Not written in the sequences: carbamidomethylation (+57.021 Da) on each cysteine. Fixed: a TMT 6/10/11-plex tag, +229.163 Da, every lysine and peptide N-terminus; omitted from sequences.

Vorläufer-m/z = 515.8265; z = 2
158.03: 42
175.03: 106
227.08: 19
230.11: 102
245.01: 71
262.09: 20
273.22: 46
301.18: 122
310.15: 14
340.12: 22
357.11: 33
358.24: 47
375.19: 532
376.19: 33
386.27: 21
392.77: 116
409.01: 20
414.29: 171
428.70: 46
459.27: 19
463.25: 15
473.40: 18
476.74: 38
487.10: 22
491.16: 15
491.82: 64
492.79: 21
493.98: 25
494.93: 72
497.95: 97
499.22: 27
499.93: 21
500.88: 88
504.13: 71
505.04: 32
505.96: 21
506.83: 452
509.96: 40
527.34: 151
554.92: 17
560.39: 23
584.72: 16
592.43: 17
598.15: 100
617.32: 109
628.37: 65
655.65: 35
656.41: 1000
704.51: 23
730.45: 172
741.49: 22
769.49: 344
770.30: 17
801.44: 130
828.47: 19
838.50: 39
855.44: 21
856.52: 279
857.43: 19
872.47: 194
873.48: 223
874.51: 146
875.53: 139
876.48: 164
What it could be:
- ALLELSR (confidence 0.99)
Formula: C43[13C]4H84N11[15N]O13 | Mass error: -0.1 ppm | Explained intensity: 62% | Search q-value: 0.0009 | Neutral mass: 1029.638 Da | Stretches of unproven order: none
Annotated peaks: 175.03 [y1], 262.09 [y2], 375.19 [y3], 617.32 [y5], 730.45 [y6], 301.18 [b1], 414.29 [b2], 527.34 [b3], 656.41 [b4], 769.49 [b5], 856.52 [b6], 158.03 [y1-NH3], 245.01 [y2-NH3], 358.24 [y3-NH3], 838.50 [b6-H2O], 273.22 [a1], 386.27 [a2], 628.37 [a4], 741.49 [a5], 506.83 [precursor-H2O++], 376.19 [y3 13C], 770.30 [b5 13C], 857.43 [b6 13C]

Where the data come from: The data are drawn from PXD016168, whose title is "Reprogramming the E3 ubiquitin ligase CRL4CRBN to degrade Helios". The sample derives from Homo sapiens. Sample details: run type: fraction series; strain: Jurkat; material: cells; health: T-cell acute lymphoblastic leukemia cell line; time: 4 hours; tmt channels: vehicle (DMSO) x3, ALV1 1 µM, ALV2 1 µM; fraction: 4. Digestion of the proteins employed trypsin. Mass spectrometer: Orbitrap Fusion Lumos. Fragmentation method: CID. Expect fragment mass errors of up to 0.5 m/z.